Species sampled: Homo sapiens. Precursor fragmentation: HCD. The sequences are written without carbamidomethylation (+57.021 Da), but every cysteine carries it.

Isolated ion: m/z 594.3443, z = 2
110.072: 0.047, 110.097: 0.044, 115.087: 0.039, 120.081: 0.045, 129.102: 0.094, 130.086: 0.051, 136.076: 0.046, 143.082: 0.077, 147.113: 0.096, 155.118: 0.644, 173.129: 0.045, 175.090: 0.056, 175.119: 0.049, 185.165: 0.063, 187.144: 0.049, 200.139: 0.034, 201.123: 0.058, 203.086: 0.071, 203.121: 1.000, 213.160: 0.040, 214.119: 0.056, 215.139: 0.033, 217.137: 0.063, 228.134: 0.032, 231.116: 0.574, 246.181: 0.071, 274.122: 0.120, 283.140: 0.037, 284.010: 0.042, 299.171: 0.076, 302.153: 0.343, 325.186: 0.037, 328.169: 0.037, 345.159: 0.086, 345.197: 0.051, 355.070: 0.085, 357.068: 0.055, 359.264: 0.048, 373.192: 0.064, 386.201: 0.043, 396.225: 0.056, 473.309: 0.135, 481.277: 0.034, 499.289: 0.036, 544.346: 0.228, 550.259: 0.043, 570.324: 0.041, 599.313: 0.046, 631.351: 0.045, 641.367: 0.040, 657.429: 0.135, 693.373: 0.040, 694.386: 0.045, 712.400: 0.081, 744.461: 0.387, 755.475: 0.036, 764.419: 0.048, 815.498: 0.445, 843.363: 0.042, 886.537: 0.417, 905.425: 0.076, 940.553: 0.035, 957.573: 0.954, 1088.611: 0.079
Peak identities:
203.121: a2
957.573: y10
231.116: b2
815.498: y8
886.537: y9
744.461: y7
302.153: b3
544.346: y5
473.309: y4
657.429: y6
274.122: internal MAA
147.113: y1
129.102: y1-H2O
345.159: internal MAAA
1088.611: y11
143.082: internal AA
299.171: internal IAN
246.181: y2
203.086: internal MA
373.192: b4
185.165: internal IV-CO
201.123: internal SI
214.119: internal AAA
175.090: internal MA-CO
345.197: a4
130.086: y1-NH3
359.264: y3
173.129: internal SI-CO
386.201: internal SIAN
213.160: internal IV
115.087: internal AA-CO
940.553: y10-NH3
200.139: internal NI-CO
228.134: internal NI
Hits:
- VMAAASIANIVK	99%
Modifications: none
Formula: C52H94N14O15S
Calculated mass: 1186.6744 Da
Error: -0.3 ppm
Source protein: T-complex protein 1 subunit alpha (TCP1, P17987)
Neutral mass: 1186.674 Da
Residues whose order the peaks leave open: none